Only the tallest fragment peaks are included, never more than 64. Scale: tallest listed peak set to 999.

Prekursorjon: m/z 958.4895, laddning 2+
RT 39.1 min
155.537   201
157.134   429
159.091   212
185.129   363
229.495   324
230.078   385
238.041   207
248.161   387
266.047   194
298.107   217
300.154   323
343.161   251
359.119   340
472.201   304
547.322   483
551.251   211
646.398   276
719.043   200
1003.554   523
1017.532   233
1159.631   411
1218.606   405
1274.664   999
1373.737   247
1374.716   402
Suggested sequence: ALDENVDGVELDVWLTK
Conf.: almost certain
Formula: C85H134N20O30; Monoisotopic mass: 1914.9575 Da; Error: +3.6 ppm; Share of listed intensity explained: 65%; Order not fixed by the main ion series: A1-L2, E4-N5, G8-V9, E10-D12, W14-L15, T16-K17
Ions assigned: y2 at 248.161, y4 at 547.322, y5 at 646.398, y8 at 1003.554, y10 at 1159.631, y11 at 1274.664, y12 at 1373.737, b2 at 185.129, b3 at 300.154, a2 at 157.134, int ENV at 343.161, int DEN at 359.119, int LDEN at 472.201, immonium W at 159.091

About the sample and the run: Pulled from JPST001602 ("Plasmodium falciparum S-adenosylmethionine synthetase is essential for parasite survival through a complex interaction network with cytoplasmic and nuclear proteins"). Conditions of this sample: organism: Plasmodium falciparum; strain: NF54; extract: streptavidin pull-down of biotinylated proteins; method: nanoLC-MS/MS Orbitrap Exploris 480 DDA positive mode. Peptides were generated by digestion with trypsin. The fragments were produced by HCD.